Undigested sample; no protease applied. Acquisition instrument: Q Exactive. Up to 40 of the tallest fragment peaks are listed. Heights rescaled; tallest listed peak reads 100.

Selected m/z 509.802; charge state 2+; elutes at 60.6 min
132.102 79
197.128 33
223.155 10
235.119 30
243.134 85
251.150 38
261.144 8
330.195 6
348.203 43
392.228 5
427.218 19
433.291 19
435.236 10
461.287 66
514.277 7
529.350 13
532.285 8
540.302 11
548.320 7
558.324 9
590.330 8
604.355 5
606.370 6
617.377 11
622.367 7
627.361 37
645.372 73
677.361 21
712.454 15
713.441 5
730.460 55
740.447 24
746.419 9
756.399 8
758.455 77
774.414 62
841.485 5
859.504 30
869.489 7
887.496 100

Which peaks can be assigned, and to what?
[(132.102, "y1"), (223.155, "HL-CO internal"), (235.119, "PH internal"), (243.134, "y2-H2O"), (251.150, "HL internal"), (261.144, "y2"), (330.195, "b3-H2O"), (348.203, "b3"), (427.218, "PSLE internal"), (433.291, "a4"), (435.236, "HLPS internal"), (461.287, "b4"), (532.285, "PHLPS internal"), (540.302, "y5-H2O"), (617.377, "a6"), (627.361, "b6-H2O"), (645.372, "b6"), (730.460, "a7"), (740.447, "b7-H2O"), (758.455, "b7"), (859.504, "a8"), (869.489, "b8-H2O"), (887.496, "b8")]

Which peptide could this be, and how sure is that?
LPHLPSLEI
Match probability: 99%
Lower-ranked matches: none

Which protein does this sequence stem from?
5'-3' exoribonuclease 2 (XRN2, Q9H0D6), residues 347 to 355.

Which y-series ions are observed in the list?
y1 and y2.

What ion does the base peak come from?
m/z: 887.496 | Ion: b8 | Description: the first 8 residues (LPHLPSLE), charge 1+